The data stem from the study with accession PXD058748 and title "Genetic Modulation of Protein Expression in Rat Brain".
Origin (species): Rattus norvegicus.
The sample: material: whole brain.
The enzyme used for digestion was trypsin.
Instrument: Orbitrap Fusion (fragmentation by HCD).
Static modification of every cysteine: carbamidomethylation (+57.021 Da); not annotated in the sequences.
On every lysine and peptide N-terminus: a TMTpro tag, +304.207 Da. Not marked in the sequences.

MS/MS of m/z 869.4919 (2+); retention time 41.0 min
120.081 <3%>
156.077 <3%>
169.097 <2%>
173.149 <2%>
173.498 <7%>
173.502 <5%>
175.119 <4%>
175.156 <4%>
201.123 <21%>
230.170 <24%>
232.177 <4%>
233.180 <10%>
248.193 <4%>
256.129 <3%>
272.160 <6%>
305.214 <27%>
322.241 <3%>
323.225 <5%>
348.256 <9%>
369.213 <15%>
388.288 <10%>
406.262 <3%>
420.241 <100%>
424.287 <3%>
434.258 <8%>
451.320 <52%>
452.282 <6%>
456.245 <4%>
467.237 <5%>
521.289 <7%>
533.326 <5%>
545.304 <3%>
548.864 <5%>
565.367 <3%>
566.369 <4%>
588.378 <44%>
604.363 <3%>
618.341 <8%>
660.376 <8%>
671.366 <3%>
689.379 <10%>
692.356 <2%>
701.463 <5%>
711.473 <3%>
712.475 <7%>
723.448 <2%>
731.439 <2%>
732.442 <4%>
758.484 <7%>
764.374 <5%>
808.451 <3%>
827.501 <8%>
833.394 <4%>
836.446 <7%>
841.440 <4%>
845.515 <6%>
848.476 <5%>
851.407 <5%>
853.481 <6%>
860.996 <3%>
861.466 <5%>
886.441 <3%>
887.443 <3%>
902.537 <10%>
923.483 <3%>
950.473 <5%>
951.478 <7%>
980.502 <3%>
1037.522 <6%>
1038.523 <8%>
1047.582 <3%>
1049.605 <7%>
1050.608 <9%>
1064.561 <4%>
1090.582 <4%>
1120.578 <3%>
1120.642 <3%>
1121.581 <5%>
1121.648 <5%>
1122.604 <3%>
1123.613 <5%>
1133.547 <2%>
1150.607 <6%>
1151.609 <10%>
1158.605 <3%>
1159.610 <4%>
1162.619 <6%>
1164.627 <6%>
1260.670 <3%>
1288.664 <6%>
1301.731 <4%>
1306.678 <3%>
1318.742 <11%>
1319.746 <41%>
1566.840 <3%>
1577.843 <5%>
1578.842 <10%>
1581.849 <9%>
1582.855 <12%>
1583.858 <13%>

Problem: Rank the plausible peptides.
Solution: DPTAFGSGIHK, probability 99%

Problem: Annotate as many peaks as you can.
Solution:
immonium F: 120.081
whole tag: 305.214
b1+: 420.241
y1+: 451.320
y2+: 588.378
b3+: 618.341
b4-H2O+: 671.366
b4+: 689.379
y3+: 701.463
y4+: 758.484
a5+: 808.451
y5-H2O+: 827.501
b5+: 836.446
y5+: 845.515
y6+: 902.537
b7+: 980.502
b8+: 1037.522
y7+: 1049.605
y8+: 1120.642
a9+: 1122.604
b9+: 1150.607
y10+: 1318.742

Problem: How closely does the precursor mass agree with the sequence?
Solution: Expected m/z 869.4926; deviation -0.8 ppm.

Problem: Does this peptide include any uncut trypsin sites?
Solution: It has none.

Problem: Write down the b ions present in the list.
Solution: b1, b3, b4, b5, b7, b8 and b9.

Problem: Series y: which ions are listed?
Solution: y1, y2, y3, y4, y5, y6, y7, y8 and y10.